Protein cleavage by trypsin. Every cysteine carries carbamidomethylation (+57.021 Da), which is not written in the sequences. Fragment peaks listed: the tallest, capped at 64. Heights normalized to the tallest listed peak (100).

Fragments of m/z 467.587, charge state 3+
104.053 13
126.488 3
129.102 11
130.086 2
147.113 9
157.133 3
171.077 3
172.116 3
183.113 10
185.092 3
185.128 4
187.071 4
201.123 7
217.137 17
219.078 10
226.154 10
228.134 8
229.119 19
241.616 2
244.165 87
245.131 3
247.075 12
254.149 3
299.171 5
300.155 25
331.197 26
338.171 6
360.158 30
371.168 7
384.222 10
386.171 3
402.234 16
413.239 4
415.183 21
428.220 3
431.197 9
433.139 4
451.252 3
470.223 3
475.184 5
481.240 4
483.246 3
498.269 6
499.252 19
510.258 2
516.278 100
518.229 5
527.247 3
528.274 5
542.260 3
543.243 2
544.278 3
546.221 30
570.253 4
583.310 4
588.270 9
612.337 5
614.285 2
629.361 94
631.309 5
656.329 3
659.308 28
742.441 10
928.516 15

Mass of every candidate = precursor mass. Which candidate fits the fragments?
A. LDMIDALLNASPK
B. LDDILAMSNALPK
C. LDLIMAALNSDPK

A, that is, LDMIDALLNASPK. b and y ions that find a matching peak: 12 for A, 4 for B and 3 for C.

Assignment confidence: near certain, 99%
Annotation:
104.053	imm(M)
129.102	y1-H2O
130.086	y1-NH3
147.113	y1
157.133	int. AL-CO
185.092	int. SP
185.128	int. AL
187.071	int. DA
201.123	a2
217.137	int. MI-CO
219.078	int. DM-CO
226.154	y2-H2O
228.134	int. LN
229.119	b2
244.165	y2
245.131	int. MI
247.075	int. DM
299.171	int. LNA
300.155	int. IDA
331.197	y3
360.158	b3
384.222	y4-H2O
402.234	y4
413.239	int. IDAL
431.197	int. MIDA
475.184	int. DMID
498.269	y5-H2O
499.252	y5-NH3
516.278	y5
570.253	b5-H2O
588.270	b5
612.337	y6-NH3
629.361	y6
631.309	a6
659.308	b6
742.441	y7
928.516	y9